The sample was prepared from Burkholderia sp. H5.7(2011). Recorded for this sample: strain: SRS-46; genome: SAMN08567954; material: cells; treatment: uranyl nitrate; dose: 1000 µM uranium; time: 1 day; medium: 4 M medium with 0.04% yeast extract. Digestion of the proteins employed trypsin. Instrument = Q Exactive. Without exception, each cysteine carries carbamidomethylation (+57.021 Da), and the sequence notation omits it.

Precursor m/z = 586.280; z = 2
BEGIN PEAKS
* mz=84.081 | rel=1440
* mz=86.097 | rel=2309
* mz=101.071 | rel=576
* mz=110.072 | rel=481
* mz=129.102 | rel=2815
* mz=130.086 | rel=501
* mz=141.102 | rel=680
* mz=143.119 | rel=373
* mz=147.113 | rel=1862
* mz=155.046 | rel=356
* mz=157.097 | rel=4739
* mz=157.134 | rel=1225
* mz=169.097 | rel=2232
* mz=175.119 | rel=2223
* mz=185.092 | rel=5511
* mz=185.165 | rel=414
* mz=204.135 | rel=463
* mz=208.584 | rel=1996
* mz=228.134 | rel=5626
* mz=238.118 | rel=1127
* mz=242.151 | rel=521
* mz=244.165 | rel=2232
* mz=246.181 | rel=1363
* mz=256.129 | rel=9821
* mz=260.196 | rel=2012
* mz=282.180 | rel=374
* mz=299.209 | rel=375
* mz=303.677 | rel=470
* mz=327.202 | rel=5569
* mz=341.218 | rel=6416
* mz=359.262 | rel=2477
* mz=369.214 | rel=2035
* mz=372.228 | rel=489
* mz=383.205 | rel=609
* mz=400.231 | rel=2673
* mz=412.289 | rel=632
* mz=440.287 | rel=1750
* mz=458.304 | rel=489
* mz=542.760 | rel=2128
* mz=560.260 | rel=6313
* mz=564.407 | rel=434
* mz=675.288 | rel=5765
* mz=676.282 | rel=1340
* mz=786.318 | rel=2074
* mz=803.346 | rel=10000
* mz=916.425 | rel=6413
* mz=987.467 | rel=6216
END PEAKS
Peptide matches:
1. SPALQDCPQR (confident)
Monoisotopic mass: 1170.5452 Da
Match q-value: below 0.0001
Observed mass: 1170.545 Da
Order taken from the database: P8-Q9
Fragment annotation:
m/z 86.097: immonium L/I
m/z 101.071: immonium Q
m/z 141.102: int PA-CO
m/z 157.097: a(2)
m/z 169.097: int PA
m/z 175.119: y(1)
m/z 185.092: b(2)
m/z 228.134: a(3)
m/z 238.118: b(3)-H2O
m/z 242.151: int LQ
m/z 256.129: b(3)
m/z 282.180: int PAL
m/z 341.218: a(4)
m/z 369.214: b(4)
m/z 383.205: y(3)-NH3
m/z 400.231: y(3)
m/z 542.760: y(9)++
m/z 560.260: y(4)
m/z 675.288: y(5)
m/z 786.318: y(6)-NH3
m/z 803.346: y(6)
m/z 916.425: y(7)
m/z 987.467: y(8)